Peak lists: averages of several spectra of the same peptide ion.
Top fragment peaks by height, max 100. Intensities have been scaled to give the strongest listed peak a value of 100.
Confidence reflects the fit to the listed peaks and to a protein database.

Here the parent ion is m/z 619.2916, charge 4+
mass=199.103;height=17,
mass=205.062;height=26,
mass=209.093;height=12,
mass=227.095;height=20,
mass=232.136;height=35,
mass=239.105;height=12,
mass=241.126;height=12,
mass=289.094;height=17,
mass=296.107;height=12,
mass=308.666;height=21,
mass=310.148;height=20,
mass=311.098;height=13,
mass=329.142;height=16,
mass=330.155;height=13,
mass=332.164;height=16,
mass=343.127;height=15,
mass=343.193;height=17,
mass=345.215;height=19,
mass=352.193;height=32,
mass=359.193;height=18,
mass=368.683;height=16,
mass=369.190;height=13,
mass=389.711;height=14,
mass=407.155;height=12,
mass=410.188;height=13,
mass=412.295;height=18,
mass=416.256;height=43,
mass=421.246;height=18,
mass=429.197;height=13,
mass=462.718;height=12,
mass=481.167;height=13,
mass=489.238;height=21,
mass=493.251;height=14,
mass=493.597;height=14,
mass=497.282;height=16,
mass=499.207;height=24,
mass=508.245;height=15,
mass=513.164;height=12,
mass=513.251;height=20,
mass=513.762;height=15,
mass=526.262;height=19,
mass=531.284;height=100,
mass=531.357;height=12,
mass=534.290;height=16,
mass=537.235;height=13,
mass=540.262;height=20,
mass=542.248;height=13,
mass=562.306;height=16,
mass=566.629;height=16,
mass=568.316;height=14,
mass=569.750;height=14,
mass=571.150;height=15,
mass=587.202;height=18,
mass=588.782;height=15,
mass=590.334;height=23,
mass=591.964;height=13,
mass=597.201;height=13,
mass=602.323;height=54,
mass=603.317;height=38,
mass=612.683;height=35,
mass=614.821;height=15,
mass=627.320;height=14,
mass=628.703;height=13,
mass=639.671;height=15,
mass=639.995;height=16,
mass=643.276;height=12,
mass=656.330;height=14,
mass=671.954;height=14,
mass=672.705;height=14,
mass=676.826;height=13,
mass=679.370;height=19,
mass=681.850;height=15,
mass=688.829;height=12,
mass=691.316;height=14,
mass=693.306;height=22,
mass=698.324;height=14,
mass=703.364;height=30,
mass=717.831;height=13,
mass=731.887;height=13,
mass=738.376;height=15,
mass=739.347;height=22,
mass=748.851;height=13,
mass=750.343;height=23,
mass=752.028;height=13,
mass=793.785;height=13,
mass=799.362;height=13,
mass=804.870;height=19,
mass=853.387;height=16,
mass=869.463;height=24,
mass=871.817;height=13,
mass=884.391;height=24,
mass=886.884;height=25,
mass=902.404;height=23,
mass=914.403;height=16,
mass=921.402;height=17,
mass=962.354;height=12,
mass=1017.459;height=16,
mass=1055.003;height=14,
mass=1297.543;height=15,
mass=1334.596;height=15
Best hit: GM(ox)YDFFWTHALISDATADAIGR - 75%; or GMYDFFW(ox)THALISDATADAIGR - 10%
The peaks do not settle the modification site.
Peak annotations under the best match: 205.06 = b2+, 232.14 = y2+, 310.15 = int THA, 343.19 = y7-H2O++, 345.22 = y3+, 352.19 = y7++, 416.26 = y4+, 531.28 = y5+, 566.63 = y16+++, 602.32 = y6+, 603.32 = y6+ 13C, 693.31 = b11++, 703.36 = y7+

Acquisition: Sample: Zea mays. Fragmentation was done with CID.